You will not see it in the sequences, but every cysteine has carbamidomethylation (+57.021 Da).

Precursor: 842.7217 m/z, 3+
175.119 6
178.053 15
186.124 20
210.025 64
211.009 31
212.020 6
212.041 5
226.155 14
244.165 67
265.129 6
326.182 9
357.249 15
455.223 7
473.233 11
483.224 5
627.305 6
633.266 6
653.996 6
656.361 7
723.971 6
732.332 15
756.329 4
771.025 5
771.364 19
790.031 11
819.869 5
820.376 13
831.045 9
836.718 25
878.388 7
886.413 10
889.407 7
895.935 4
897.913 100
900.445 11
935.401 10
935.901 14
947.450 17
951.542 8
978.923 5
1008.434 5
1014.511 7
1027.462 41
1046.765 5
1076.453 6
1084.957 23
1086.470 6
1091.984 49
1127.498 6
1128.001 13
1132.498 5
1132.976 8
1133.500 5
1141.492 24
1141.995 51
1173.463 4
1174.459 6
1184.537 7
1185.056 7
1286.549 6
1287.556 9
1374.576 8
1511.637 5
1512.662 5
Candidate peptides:
- GTGKECVPNSNERYYGYTGAFR	90%
Mods: only the fixed ones
Formula: C109H160N32O36S
Explained intensity: 36%
Bond coverage: 9 of 21
Taxon: Bos taurus
Marked peaks:
175.119 6 y1
178.053 15 n/a
186.124 20 n/a
210.025 64 n/a
211.009 31 n/a
212.020 6 n/a
212.041 5 n/a
226.155 14 n/a
244.165 67 n/a
265.129 6 n/a
326.182 9 b4-18
357.249 15 n/a
455.223 7 b5-18
473.233 11 b5
483.224 5 n/a
627.305 6 y10^2
633.266 6 b6
653.996 6 n/a
656.361 7 n/a
723.971 6 n/a
732.332 15 b7
756.329 4 n/a
771.025 5 y19^3
771.364 19 n/a
790.031 11 y20^3
819.869 5 n/a
820.376 13 n/a
831.045 9 n/a
836.718 25 precursor-18^3
878.388 7 b15^2
886.413 10 n/a
889.407 7 y15-17^2
895.935 4 n/a
897.913 100 y15^2
900.445 11 n/a
935.401 10 n/a
935.901 14 n/a
947.450 17 y16^2
951.542 8 n/a
978.923 5 n/a
1008.434 5 n/a
1014.511 7 n/a
1027.462 41 y17^2
1046.765 5 n/a
1076.453 6 n/a
1084.957 23 n/a
1086.470 6 n/a
1091.984 49 y18^2
1127.498 6 n/a
1128.001 13 n/a
1132.498 5 n/a
1132.976 8 n/a
1133.500 5 n/a
1141.492 24 n/a
1141.995 51 n/a
1173.463 4 n/a
1174.459 6 n/a
1184.537 7 y20^2
1185.056 7 n/a
1286.549 6 n/a
1287.556 9 n/a
1374.576 8 n/a
1511.637 5 n/a
1512.662 5 n/a

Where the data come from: Species in the dataset: Homo sapiens and Mus musculus. The sample was digested using trypsin. Spectra from Q Exactive.